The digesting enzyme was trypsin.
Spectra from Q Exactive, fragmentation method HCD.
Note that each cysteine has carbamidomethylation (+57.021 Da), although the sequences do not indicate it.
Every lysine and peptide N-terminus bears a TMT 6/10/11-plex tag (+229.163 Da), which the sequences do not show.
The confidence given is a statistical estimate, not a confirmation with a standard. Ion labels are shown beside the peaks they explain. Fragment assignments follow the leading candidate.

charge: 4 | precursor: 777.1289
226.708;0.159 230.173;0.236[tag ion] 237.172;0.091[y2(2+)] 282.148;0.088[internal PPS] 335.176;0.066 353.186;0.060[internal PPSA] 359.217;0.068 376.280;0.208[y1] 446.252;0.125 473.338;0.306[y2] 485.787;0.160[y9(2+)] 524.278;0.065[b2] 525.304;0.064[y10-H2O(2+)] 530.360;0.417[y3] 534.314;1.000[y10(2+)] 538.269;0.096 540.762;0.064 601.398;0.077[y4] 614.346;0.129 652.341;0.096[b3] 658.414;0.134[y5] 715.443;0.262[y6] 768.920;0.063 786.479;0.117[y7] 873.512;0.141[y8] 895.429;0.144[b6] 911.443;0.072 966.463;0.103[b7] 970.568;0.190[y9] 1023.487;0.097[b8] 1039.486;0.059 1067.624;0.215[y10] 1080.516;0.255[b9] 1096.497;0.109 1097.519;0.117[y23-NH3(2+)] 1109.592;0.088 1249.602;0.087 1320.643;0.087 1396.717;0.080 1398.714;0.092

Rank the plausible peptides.
MYQGGEAGGPAAGGM[Oxidation]DEDVPPSAGGAGPK
Probability: 99%
Could also be: none close

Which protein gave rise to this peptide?
Heat shock 70 kDa protein 3 (HSP70-3, O65719), residues 616 to 644.

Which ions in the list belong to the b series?
b2, b3, b6, b7, b8 and b9.

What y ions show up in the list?
y1, y2, y3, y4, y5, y6, y7, y8, y9 and y10.